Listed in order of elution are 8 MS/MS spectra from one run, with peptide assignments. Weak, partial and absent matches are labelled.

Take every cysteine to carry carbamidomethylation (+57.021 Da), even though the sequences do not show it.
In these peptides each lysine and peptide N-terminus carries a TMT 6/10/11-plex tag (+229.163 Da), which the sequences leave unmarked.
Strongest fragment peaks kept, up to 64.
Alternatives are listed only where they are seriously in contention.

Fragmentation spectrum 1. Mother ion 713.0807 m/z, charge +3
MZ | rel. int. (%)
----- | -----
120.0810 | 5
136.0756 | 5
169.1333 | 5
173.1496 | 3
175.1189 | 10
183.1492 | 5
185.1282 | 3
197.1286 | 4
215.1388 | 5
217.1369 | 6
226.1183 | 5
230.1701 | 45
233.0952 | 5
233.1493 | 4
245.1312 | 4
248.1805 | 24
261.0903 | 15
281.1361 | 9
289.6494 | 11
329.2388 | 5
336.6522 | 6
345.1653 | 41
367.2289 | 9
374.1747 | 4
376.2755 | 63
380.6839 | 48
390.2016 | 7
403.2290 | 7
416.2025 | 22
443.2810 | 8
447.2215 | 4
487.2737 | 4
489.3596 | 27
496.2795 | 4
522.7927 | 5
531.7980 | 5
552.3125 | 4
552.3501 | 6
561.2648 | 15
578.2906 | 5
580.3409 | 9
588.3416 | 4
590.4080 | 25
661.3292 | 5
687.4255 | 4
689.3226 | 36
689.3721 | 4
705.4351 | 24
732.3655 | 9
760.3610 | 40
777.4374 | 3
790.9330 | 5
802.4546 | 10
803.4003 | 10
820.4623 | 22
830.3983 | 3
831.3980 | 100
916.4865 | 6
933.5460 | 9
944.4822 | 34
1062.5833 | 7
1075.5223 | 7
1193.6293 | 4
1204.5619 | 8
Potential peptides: {"ETDNAAIIMKVDK selected as M+2": 0.55}
Fragment annotation:
mz,ion
376.2755,y1
689.3226,b4
760.3610,b5
831.3980,b6
944.4822,b7
661.3292,a4
732.3655,a5
803.4003,a6
916.4865,a7
230.1701,cleaved tag

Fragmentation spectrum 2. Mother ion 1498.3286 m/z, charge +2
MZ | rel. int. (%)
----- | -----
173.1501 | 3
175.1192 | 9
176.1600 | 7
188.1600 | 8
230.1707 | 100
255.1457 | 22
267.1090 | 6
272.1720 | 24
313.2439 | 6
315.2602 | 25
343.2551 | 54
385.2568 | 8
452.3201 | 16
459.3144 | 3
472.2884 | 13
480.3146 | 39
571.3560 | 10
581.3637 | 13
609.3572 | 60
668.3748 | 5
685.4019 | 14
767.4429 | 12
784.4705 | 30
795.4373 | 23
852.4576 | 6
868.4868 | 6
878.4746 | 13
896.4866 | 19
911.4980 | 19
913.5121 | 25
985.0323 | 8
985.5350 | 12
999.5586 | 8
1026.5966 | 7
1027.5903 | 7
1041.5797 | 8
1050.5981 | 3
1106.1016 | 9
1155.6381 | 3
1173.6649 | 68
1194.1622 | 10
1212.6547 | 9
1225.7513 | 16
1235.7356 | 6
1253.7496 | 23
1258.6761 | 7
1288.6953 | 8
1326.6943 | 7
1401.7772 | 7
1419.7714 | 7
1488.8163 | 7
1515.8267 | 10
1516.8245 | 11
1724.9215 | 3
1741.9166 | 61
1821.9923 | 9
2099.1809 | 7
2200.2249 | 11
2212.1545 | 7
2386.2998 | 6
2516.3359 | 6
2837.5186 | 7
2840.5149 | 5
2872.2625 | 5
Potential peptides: {"LHEWTKPENLDFIEVNVSLPR selected as M+1": 0.99}
Modifications: only the fixed ones
Fragment annotation:
mz,ion
175.1192,y1
272.1720,y2
385.2568,y3
472.2884,y4
571.3560,y5
685.4019,y6
784.4705,y7
913.5121,y8
1026.5966,y9
1173.6649,y10
1288.6953,y11
1401.7772,y12
1515.8267,y13
1741.9166,y15
2099.1809,y16
2200.2249,y17
2386.2998,y18
1326.6943,y20 2+
343.2551,b1
480.3146,b2
609.3572,b3
795.4373,b4
896.4866,b5
1253.7496,b6
1821.9923,b11
911.4980,b11 2+
985.0323,b12 2+
1041.5797,b13 2+
1106.1016,b14 2+
1155.6381,b15 2+
1212.6547,b16 2+
255.1457,y2-NH3
668.3748,y6-NH3
767.4429,y7-NH3
878.4746,b5-H2O
1235.7356,b6-H2O
315.2602,a1
452.3201,a2
581.3637,a3
868.4868,a5
1225.7513,a6
1488.8163,parent-H2O 2+
267.1090,internal HE
459.3144,internal TK
230.1707,cleaved tag
985.5350,b12 2+ M+1
1516.8245,y13 M+1

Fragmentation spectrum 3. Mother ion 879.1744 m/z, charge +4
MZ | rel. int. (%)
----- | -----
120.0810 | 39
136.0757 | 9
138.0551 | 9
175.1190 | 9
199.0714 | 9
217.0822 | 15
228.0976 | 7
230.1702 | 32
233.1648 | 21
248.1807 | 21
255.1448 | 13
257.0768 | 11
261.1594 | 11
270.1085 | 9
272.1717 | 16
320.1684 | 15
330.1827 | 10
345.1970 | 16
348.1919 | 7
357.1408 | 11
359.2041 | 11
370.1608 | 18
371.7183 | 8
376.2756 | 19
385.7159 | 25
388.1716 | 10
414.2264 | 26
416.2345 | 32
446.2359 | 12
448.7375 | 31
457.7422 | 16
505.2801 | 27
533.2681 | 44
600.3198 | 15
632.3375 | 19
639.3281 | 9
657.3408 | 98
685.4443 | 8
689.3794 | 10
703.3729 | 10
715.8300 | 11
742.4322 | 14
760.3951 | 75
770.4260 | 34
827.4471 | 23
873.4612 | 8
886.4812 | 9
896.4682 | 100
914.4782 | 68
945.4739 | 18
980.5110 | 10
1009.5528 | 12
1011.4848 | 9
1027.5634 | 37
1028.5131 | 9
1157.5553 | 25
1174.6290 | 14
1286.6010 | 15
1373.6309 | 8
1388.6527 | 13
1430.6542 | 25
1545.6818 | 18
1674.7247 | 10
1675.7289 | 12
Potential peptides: {"DAPSGIGSIFLSASELEDGSEEM[+15.9949]GQGAVSSSPR selected as M+1": 0.90}
Modifications: oxidation on M23
Fragment annotation:
mz,ion
175.1190,y1
272.1717,y2
359.2041,y3
446.2359,y4
533.2681,y5
632.3375,y6
703.3729,y7
760.3951,y8
945.4739,y10
345.1970,b1
416.2345,b2
600.3198,b4
657.3408,b5
770.4260,b6
827.4471,b7
914.4782,b8
1027.5634,b9
1174.6290,b10
255.1448,y2-NH3
1028.5131,y11-CH4SO
1157.5553,y12-CH4SO
1286.6010,y13-CH4SO
1373.6309,y14-CH4SO
1430.6542,y15-CH4SO
1545.6818,y16-CH4SO
1674.7247,y17-CH4SO
639.3281,b5-H2O
896.4682,b8-H2O
1009.5528,b9-H2O
742.4322,a6
886.4812,a8
199.0714,internal SE-H2O
217.0822,internal SE
233.1648,internal IF-CO
261.1594,internal IF
330.1827,internal SIF-H2O
348.1919,internal SIF
120.0810,immonium F
230.1702,cleaved tag
1675.7289,y17-CH4SO M+1

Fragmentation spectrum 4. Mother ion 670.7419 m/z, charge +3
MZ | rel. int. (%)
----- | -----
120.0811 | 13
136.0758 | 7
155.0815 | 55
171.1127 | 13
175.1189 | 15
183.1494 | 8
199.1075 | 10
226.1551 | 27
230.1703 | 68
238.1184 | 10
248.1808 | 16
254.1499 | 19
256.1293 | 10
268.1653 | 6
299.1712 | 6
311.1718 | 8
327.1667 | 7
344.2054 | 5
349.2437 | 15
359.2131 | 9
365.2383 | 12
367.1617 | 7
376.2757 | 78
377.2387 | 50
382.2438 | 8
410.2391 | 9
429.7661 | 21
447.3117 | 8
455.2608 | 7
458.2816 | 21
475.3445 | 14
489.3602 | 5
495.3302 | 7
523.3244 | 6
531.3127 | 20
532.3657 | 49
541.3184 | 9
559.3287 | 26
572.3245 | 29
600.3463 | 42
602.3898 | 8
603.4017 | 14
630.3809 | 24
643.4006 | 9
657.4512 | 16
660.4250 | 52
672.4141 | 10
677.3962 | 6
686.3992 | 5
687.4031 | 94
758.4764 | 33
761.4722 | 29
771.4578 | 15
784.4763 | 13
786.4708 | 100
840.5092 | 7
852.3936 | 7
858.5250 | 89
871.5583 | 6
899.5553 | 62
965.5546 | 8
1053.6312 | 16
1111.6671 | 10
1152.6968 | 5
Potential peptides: {"FPGVGVLPGVPTGAGVK": 0.99}
Modifications: only the fixed ones
Fragment annotation:
mz,ion
376.2757,y1
475.3445,y2
532.3657,y3
603.4017,y4
660.4250,y5
761.4722,y6
858.5250,y7
429.7661,y7 2+
1111.6671,y10
377.2387,b1
531.3127,b3
630.3809,b4
687.4031,b5
786.4708,b6
899.5553,b7
1053.6312,b9
1152.6968,b10
643.4006,y5-NH3
840.5092,y7-H2O
349.2437,a1
602.3898,a4
758.4764,a6
871.5583,a7
155.0815,internal PG
171.1127,internal PT-CO
199.1075,internal PT
238.1184,internal PTG-H2O
254.1499,internal PGV
256.1293,internal PTG
268.1653,internal LPG
311.1718,internal PGVG
327.1667,internal PTGA
410.2391,internal PGVGV
523.3244,internal PGVGVL
120.0811,immonium F
230.1703,cleaved tag

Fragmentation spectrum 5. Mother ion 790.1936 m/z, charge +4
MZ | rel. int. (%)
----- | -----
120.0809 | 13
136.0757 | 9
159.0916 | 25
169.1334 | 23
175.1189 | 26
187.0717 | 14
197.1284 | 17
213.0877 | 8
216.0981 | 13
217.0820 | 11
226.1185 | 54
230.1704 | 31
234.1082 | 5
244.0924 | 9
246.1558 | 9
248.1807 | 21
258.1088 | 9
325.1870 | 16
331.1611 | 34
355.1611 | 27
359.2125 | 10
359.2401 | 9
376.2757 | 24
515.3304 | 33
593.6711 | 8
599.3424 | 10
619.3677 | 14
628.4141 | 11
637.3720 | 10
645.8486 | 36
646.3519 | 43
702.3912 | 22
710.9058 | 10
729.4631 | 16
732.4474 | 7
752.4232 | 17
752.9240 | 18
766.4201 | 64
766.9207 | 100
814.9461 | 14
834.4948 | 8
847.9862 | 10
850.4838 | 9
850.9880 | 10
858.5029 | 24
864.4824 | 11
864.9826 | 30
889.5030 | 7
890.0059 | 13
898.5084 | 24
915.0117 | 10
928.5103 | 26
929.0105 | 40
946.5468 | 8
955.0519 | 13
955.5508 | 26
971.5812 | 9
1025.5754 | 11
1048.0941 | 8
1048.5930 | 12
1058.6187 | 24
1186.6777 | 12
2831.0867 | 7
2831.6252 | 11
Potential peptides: {"EFLLTGREDLQPVQ[+0.9840]IQSLETLGVLAR selected as M+2": 0.60, "EFLLTGREDLQPVQIQSLETLGVLAR selected as M+3": 0.25}
Either deamidation, or the instrument picked a heavier isotope.
Fragment annotation, assuming the first:
mz,ion
175.1189,y1
246.1558,y2
359.2401,y3
515.3304,y5
628.4141,y6
729.4631,y7
858.5029,y8
971.5812,y9
1058.6187,y10
1186.6777,y11
359.2125,b1
619.3677,b3
732.4474,b4
645.8486,b9 2+
702.3912,b10 2+
766.4201,b11 2+
814.9461,b12 2+
864.4824,b13 2+
325.1870,internal QPV
120.0809,immonium F
230.1704,cleaved tag
646.3519,b9 2+ M+1
766.9207,b11 2+ M+1
864.9826,b13 2+ M+1

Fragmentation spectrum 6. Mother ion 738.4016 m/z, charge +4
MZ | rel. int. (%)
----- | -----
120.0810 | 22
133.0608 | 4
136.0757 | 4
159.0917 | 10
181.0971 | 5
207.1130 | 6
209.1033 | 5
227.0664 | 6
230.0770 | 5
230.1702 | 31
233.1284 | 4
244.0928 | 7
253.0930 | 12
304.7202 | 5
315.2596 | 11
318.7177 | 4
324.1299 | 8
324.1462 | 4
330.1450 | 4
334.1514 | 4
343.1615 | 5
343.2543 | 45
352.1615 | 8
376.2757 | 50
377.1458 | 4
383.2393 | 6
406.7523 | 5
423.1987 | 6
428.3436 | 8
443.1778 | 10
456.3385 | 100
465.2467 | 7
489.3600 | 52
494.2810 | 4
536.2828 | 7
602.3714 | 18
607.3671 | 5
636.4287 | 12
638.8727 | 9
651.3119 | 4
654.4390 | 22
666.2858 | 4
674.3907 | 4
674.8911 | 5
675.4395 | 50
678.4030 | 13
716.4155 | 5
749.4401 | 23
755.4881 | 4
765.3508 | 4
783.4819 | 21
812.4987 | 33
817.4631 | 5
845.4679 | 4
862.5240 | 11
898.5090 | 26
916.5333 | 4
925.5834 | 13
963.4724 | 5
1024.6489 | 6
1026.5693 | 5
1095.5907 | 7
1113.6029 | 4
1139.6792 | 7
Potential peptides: {"LLPTEDQSFNDLAHDVIHWIK selected as M+1": 0.99}
Modifications: only the fixed ones
Fragment annotation:
mz,ion
376.2757,y1
489.3600,y2
675.4395,y3
812.4987,y4
406.7523,y4 2+
925.5834,y5
1024.6489,y6
1139.6792,y7
638.8727,y8 2+
674.3907,y9 2+
845.4679,y12 2+
343.2543,b1
456.3385,b2
654.4390,b4
783.4819,b5
898.5090,b6
1026.5693,b7
1113.6029,b8
963.4724,b15 2+
636.4287,b4-H2O
1095.5907,b8-H2O
315.2596,a1
428.3436,a2
755.4881,a5
209.1033,internal AH
230.0770,internal ND
244.0928,internal DQ
253.0930,internal HD
324.1299,internal AHD
324.1462,internal HW
343.1615,internal NDL
352.1615,internal HDV
377.1458,internal FND
423.1987,internal AHDV
443.1778,internal PTED
465.2467,internal HDVI
120.0810,immonium F
159.0917,immonium W
230.1702,cleaved tag
674.8911,y9 2+ M+1

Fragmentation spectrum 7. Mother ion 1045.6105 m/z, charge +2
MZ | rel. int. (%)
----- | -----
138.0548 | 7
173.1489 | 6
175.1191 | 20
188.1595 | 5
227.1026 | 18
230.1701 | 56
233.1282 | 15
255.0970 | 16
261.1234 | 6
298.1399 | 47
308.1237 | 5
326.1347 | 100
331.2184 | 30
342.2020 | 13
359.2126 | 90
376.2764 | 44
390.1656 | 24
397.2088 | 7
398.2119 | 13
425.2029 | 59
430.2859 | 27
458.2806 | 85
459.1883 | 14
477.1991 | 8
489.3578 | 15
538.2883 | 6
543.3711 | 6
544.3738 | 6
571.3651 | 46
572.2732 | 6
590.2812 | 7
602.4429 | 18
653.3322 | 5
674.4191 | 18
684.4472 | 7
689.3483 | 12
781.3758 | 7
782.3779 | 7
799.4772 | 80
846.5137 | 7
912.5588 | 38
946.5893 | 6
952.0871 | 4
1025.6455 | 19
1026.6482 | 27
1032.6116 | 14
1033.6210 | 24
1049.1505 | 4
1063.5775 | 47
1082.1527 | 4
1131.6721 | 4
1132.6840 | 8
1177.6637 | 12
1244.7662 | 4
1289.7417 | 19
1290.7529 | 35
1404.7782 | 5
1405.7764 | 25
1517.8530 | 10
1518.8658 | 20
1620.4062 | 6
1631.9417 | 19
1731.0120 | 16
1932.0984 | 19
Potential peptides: {"EVILDLIPYESIVVTR selected as M+2": 0.99}
Modifications: only the fixed ones
Fragment annotation:
mz,ion
175.1191,y1
674.4191,y6
1063.5775,y9
1289.7417,y11
1404.7782,y12
1517.8530,y13
359.2126,b1
458.2806,b2
571.3651,b3
684.4472,b4
799.4772,b5
912.5588,b6
1025.6455,b7
331.2184,a1
430.2859,a2
543.3711,a3
233.1282,internal PY-CO
261.1234,internal PY
342.2020,internal ILD
390.1656,internal PYE
477.1991,internal PYES
590.2812,internal PYESI
689.3483,internal PYESIV
230.1701,cleaved tag
544.3738,a3 M+1
1026.6482,b7 M+1
1290.7529,y11 M+1
1405.7764,y12 M+1
1518.8658,y13 M+1

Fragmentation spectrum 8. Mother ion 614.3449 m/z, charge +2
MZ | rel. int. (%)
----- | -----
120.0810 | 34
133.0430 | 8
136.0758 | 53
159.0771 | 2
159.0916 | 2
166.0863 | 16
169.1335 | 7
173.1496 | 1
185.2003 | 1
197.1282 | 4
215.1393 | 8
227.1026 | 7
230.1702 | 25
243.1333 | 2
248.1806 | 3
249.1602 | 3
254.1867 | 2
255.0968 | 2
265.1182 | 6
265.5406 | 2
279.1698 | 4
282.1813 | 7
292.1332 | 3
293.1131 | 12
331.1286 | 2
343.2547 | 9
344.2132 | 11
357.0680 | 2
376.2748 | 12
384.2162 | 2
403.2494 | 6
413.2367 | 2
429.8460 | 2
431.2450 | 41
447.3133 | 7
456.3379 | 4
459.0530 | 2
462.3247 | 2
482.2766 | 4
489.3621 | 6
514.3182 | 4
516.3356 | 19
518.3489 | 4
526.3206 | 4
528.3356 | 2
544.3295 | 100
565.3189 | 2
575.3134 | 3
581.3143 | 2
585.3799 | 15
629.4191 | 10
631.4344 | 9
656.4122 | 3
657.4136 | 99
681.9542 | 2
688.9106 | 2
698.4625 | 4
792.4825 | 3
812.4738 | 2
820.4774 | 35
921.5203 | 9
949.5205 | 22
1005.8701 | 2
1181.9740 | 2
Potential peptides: {"NSLIYELF": 0.99}
Modifications: only the fixed ones
Fragment annotation:
mz,ion
166.0863,y1
279.1698,y2
344.2132,b1
431.2450,b2
544.3295,b3
657.4136,b4
820.4774,b5
949.5205,b6
413.2367,b2-H2O
526.3206,b3-H2O
403.2494,a2
516.3356,a3
629.4191,a4
792.4825,a5
921.5203,a6
215.1393,internal EL-CO
243.1333,internal EL
265.1182,internal YE-CO
293.1131,internal YE
120.0810,immonium F
136.0758,immonium Y
230.1702,cleaved tag

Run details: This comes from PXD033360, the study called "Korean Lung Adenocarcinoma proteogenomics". Source species: Homo sapiens. Recorded for this sample: material: lung tissue; clinical group: never-smoker lung adenocarcinoma without EGFR or ALK alteration; extract: tryptic peptides, high-pH reversed-phase fraction, global proteome; fraction: 5. The peptides result from digestion with trypsin. Which instrument and fragmentation? Q Exactive and HCD.